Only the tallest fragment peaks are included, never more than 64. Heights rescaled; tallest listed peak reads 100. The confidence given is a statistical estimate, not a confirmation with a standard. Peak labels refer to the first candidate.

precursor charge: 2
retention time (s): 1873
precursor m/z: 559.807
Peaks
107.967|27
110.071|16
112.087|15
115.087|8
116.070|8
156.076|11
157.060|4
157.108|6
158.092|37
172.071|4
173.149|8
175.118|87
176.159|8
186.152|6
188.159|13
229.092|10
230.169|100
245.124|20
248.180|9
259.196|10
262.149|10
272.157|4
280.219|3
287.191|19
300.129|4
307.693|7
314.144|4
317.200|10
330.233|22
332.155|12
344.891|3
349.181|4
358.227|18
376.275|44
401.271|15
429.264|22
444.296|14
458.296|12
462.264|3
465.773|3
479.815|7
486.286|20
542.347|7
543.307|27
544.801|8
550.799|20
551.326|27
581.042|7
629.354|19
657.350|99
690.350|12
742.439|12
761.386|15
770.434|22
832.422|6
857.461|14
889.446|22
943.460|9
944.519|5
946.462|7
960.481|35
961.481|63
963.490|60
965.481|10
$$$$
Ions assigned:
230.169,tag ion
657.350,b6
175.118,y1
158.092,y1-NH3
543.307,b5
330.233,a2
770.434,b7
429.264,b3
550.799,precursor-H2O++
245.124,y2-NH3
486.286,b4
629.354,a6
287.191,b1
358.227,b2
761.386,y8
112.087,immonium R-NH3
401.271,a3
857.461,b8
742.439,a7
332.155,y3-NH3
690.350,y7
229.092,int. GGN
262.149,y2
259.196,a1
157.108,y1-H2O
832.422,y9
349.181,y3
172.071,int. GN
300.129,int. AGGN
462.264,y4
Likeliest peptide: [+229.1629]-GAAGGNLSSR 0.99
Modified residues: a TMT 6/10/11-plex tag on the N-terminus
Monoisotopic mass: 1117.6043 Da
Share of listed intensity explained: 58%
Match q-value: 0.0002
Observed mass: 1117.599 Da
Order not fixed by the main ion series: none

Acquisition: Material from Mus musculus was analysed. The sample: material: CD4+ T cell blasts; extract: streptavidin affinity purification; mixed: p110δ-AviTag vs control pull-down, unstimulated vs TCR-stimulated. Protease for the digest: trypsin. Data were collected with HCD fragmentation on Q Exactive Plus.